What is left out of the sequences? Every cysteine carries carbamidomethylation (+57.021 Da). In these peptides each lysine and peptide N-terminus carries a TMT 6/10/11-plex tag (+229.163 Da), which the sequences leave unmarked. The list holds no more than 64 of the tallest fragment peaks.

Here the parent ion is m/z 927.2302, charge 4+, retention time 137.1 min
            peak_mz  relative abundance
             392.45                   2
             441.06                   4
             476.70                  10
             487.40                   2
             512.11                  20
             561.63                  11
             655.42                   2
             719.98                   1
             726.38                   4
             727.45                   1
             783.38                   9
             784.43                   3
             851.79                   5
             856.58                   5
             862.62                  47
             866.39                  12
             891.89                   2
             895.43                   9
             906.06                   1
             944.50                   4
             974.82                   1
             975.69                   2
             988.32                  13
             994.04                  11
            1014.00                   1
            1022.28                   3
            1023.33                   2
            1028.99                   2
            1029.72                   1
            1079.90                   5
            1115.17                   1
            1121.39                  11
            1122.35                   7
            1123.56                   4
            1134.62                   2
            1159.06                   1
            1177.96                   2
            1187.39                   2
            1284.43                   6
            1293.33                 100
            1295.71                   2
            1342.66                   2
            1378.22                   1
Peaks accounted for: y16++ at 866.39, y17++ +R at 944.50, y18++ +V at 994.04, y20++ +TA at 1079.90, y23++ +GSA at 1187.39, y26++ +PGG at 1293.33, y26+++ at 862.62, y27++ +V at 1342.66, y27+++ at 895.43, b5 at 726.38, b6 +G at 783.38, b9 +PAA at 1022.28, b9++ at 512.11, b10 +V at 1121.39, b10++ at 561.63, b23++ at 1134.62, b20++ or y31-H2O+++ at 988.32, b5 13C at 727.45, b6 13C at 784.43, b9 13C at 1023.33, b10 13C at 1122.35
Hits:
#1 EQPAAGPAAVPGGGSATAVRPPVPAVDFGN[Deamidated]AQEAYR [less likely, 30%]
#2 EQPAAGPAAVPGGGSATAVRPPVPAVDFGNAQ[Deamidated]EAYR [less likely, 5%]
Positional isomers that this scan does not fully resolve.
Observed mass: 3704.892 Da

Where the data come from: This one is from Homo sapiens. Recorded for this sample: run type: fraction series; material: hiPSC-derived pancreatic endocrine cells and adult pancreatic islets (mixed in TMT pool); extract: basic pH reversed-phase peptide fraction. Enzyme: trypsin. Which instrument and fragmentation? Orbitrap Fusion and CID. MS2 resolution: low (0.5 m/z tolerance).